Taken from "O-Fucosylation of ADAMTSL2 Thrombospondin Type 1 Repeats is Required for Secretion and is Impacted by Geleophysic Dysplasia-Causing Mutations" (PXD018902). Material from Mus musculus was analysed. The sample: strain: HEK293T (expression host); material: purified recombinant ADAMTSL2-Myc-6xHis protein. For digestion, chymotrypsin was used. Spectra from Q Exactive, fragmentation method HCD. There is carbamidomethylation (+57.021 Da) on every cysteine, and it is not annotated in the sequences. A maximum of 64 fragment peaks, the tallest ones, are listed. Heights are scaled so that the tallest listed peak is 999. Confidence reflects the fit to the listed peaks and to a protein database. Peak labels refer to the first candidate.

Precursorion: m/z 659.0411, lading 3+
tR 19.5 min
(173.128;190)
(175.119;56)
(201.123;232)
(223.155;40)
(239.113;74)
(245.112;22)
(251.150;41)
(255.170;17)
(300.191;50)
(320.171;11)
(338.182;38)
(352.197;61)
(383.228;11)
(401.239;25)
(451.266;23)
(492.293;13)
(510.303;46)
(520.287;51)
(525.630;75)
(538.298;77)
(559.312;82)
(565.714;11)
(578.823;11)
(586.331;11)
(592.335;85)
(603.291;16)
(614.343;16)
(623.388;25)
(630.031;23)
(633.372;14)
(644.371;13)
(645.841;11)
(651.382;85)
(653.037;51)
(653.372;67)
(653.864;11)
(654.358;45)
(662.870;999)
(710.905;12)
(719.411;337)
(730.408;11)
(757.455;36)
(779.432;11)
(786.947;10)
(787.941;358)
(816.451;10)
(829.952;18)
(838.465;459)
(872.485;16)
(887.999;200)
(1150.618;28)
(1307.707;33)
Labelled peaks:
173.128 → a2
175.119 → y1
201.123 → b2
223.155 → int HI-CO
239.113 → int TH
251.150 → int HI
300.191 → b3
320.171 → int VTH-H2O
338.182 → int VTH
352.197 → int THI
383.228 → b4-H2O
401.239 → b4
451.266 → int LVTH
510.303 → a5
520.287 → b5-H2O
538.298 → b5
559.312 → y15+++
578.823 → y10++
592.335 → y16+++
614.343 → y11++
623.388 → a6
630.031 → y17+++
633.372 → b6-H2O
644.371 → y5
651.382 → b6
653.037 → precursor-H2O+++
653.372 → precursor-H2O+++ M+1
653.864 → y12-H2O++
654.358 → y12-NH3++
662.870 → y12++
710.905 → y13-NH3++
719.411 → y13++
730.408 → b14++
757.455 → y6
779.432 → y14-NH3++
786.947 → b15++
787.941 → y14++
829.952 → y15-NH3++
838.465 → y15++
872.485 → y7
887.999 → y16++
1307.707 → y12-NH3
Peptide call: SLVTHIPAGARDIQIVER
Confidence in the match: 99%
PTMs: none
Molecular formula: C86H147N27O26
Calculated monoisotopic mass: 1974.1011 Da
Error: +0.2 ppm
Intensity explained: 95%
Cleavages seen: 14 of 17
Protein: ADAMTS-like protein 2 (Adamtsl2, Q7TSK7)
Location: 230-247
Neutral mass: 1974.101 Da
Order not fixed by the main ion series: G9-R11, V16-E17